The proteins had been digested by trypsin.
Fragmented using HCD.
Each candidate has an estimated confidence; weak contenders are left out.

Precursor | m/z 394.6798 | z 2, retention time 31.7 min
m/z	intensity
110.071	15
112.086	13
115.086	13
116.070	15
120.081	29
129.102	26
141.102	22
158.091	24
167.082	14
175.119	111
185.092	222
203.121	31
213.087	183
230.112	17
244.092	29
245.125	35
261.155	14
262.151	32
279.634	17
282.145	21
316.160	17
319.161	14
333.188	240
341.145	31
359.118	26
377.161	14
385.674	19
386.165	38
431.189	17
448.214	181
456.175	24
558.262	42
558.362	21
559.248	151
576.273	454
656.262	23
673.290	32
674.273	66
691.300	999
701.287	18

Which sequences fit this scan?
PDQDASR (prob. 0.99)

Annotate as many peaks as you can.
112.086 -> immonium R-17 | 158.091 -> y1-17 | 175.119 -> y1 | 185.092 -> a2 | 213.087 -> b2 | 244.092 -> DQ internal | 245.125 -> y2-17 | 262.151 -> y2 | 279.634 -> y5-18^2+ | 316.160 -> y3-17 | 333.188 -> y3 | 341.145 -> b3 | 359.118 -> DQD internal | 385.674 -> p-18^2+ | 386.165 -> p-17^2+ | 431.189 -> y4-17 | 448.214 -> y4 | 456.175 -> b4 | 558.262 -> y5-18 | 559.248 -> y5-17 | 576.273 -> y5 | 673.290 -> y6-18 | 674.273 -> y6-17 | 691.300 -> y6